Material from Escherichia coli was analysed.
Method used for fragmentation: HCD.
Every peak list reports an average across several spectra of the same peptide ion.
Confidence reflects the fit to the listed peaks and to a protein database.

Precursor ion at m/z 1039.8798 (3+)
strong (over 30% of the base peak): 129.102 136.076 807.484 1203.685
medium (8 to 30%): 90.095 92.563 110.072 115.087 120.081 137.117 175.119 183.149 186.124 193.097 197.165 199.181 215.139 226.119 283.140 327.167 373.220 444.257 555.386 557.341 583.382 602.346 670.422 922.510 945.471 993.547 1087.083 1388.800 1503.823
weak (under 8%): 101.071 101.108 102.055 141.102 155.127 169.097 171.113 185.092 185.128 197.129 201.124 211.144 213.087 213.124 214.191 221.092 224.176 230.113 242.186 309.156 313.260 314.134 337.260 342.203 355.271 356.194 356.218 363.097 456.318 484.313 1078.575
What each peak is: 175.119 (y1 +R), 373.220 (y3 +PT), 444.257 (y4 +A), 557.341 (y5 +L), 807.484 (y7 +HL), 922.510 (y8 +D), 993.547 (y9 +A), 1203.685 (y11 +PL), 602.346 (y11^2), 1388.800 (y13 +GK), 1503.823 (y14 +D), 1087.083 (y20^2), 242.186 (b2 +KI), 355.271 (b3 +L), 484.313 (b4 +E), 583.382 (b5 +V), 945.471 (b9), 356.194 (y3-17), 1078.575 (y20-17^2), 224.176 (b2-18), 337.260 (b3-18), 101.108 (a1), 214.191 (a2), 456.318 (a4), 555.386 (a5), 141.102 (int. AP-28), 169.097 (int. AP), 183.149 (int. PL-28), 185.092 (int. DP-28), 185.128 (int. LA), 186.124 (int. GK), 211.144 (int. PL), 213.087 (int. DP), 226.119 (int. PQ), 230.113 (int. QT), 309.156 (int. PQT-18), 327.167 (int. PQT), 342.203 (int. LEV), 356.218 (int. ILE), 363.097 (int. SGCD), 101.071 (immonium Q), 102.055 (immonium E), 110.072 (immonium H)
Best candidate: KILEVSGCDPQTTELDGKPLADHLLAPTR
Probability: 99%
Runners-up: none close
Modified residues: none; Theoretical neutral mass: 3116.6176 Da; Explained intensity: 64%; Cleavages seen: 15 of 28; Protein match: Phosphoribosylformylglycinamidine cyclo-ligase (purM, P08178); Residues: 199-227